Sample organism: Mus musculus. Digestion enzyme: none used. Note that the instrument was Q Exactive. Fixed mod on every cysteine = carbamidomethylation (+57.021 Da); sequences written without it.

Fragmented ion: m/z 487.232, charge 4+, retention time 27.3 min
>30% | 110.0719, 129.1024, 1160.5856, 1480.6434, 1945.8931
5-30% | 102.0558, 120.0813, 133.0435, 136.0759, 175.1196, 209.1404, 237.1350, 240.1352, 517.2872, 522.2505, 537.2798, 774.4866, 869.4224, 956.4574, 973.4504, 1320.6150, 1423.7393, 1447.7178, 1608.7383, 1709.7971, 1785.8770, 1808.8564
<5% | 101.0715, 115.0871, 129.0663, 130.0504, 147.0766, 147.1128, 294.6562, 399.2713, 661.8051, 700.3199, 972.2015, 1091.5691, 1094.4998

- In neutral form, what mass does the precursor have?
  1944.899 Da. Working: subtract the proton mass 1.00728 from the m/z, then multiply by 4.

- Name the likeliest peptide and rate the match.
  HVTKCCSGSLVERRPC
Confidence: 99%

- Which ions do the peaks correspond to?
  immonium E: 102.0558
immonium H: 110.0719
immonium C(cam): 133.0435
a(2): 209.1404
b(2): 237.1350
y(4)++: 294.6562
y(9)++: 537.2798
y(5)-NH3: 700.3199
y(10): 1160.5856
y(11): 1320.6150
y(12): 1480.6434
y(13): 1608.7383
y(14): 1709.7971
y(15): 1808.8564